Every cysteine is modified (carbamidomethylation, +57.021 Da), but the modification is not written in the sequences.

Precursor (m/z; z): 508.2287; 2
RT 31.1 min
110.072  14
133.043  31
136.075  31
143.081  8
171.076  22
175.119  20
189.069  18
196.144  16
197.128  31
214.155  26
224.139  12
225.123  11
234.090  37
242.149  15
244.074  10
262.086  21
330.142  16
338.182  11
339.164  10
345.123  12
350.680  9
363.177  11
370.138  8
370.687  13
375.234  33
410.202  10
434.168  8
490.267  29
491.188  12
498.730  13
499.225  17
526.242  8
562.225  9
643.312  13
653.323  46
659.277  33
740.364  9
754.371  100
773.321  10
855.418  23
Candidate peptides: {"CTTYDSLR": 0.99}
Modifications: only the fixed ones; Formula: C41H66N12O16S; Monoisotopic mass: 1014.4440 Da; Precursor error: -1.2 ppm; Share of listed intensity explained: 48%; Protein: Protein translocase subunit SecA (Mp_5g09750, A0AAF6BGP6); Location: 906-913; Order not fixed by the main ion series: Y4-D5, S6-L7
Ion assignments: 133.043 = a1; 136.075 = imm(Y); 175.119 = y1; 234.090 = a2; 244.074 = b2-H2O; 262.086 = b2; 345.123 = b3-H2O; 375.234 = y3; 499.225 = prec-H2O²⁺; 653.323 = y5; 754.371 = y6; 855.418 = y7

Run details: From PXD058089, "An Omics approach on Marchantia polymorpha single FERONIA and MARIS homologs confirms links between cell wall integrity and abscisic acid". The biological material was derived from Marchantia polymorpha. Recorded for this sample: run type: fraction series; material: thallus with rhizoids; pooled conditions: Tak-1, Tak-2, Mpfer-1, Mpmri-1; extract: strong cation exchange fractionation; fraction: SCX fraction 5. Proteins were cut into peptides with trypsin. Data were collected with HCD fragmentation on Q Exactive Plus.